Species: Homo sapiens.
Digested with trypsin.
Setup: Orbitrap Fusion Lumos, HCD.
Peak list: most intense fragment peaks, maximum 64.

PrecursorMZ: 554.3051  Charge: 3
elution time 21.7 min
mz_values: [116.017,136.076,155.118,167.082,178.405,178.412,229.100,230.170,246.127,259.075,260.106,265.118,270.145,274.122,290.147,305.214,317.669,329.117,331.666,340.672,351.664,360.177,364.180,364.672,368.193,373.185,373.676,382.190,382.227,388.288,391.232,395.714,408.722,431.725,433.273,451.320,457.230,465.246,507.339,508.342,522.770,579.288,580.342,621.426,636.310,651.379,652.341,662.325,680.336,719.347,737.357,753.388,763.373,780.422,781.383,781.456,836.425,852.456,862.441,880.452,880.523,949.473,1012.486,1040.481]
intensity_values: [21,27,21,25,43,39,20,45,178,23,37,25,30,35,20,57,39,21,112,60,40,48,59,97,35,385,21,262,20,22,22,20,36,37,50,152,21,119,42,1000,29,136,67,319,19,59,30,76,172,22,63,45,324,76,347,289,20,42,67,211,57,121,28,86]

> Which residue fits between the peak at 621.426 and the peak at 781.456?
With a residue mass of 160.031, cysteine (C) with carbamidomethylation matches the gap of 160.030.

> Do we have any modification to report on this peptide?
Yes; a TMTpro tag on the N-terminus, carbamidomethylation on C1, carbamidomethylation on C6 and a TMTpro tag on K9.

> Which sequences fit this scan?
(+304.21)-C(+57.02)NTTVC(+57.02)LGK(+304.21)
Estimated confidence: firm
Runners-up: none found

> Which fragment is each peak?
246.13 [internal C(+57.02)L-CO], 260.11 [internal VC(+57.02)], 274.12 [internal C(+57.02)L], 305.21 [cleaved tag], 391.23 [y4 2+], 451.32 [y1], 465.25 [b1], 508.34 [y2], 579.29 [b2], 621.43 [y3], 652.34 [a3], 662.33 [b3-H2O], 680.34 [b3], 753.39 [a4], 763.37 [b4-H2O], 781.38 [b4], 781.46 [y4], 852.46 [a5], 862.44 [b5-H2O], 880.45 [b5], 880.52 [y5], 1012.49 [a6], 1040.48 [b6]